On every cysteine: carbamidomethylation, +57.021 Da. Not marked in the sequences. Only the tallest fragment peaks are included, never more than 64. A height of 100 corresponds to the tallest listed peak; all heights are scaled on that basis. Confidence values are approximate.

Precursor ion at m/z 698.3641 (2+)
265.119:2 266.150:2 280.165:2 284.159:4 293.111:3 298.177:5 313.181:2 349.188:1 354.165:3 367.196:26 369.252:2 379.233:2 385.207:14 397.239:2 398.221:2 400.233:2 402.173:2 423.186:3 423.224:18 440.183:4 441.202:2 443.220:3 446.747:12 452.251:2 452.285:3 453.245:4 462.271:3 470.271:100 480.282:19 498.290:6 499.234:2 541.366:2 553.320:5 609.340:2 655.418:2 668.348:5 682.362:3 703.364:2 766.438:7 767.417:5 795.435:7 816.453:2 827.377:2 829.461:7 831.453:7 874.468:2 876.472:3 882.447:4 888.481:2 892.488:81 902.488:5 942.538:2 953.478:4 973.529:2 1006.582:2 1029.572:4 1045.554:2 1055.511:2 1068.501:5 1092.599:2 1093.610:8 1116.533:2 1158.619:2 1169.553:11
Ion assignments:
ion	m/z
y11	1169.553
y7	767.417
y6	668.348
y5	553.320
y10	1068.501
y9	953.478
y8	882.447
Proposed sequence: ILTDADVDGAHIR (fairly confident)
Chemical formula: C59H98N18O21
Precursor error: -1.2 ppm
Cleavages seen: 7 of 12
Observed mass: 1394.714 Da
Peptide ends: one end was not made by the enzyme
Order not shown by the fragments: G9-R13

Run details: Sample species: Arabidopsis thaliana. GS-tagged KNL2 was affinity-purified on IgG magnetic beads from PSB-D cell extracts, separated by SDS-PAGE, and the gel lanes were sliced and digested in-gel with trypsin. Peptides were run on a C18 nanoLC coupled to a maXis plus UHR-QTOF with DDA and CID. Sample details: extract: IgG bead affinity purification, in-gel tryptic digest. Protein cleavage by trypsin. Instrument for these spectra: maXis.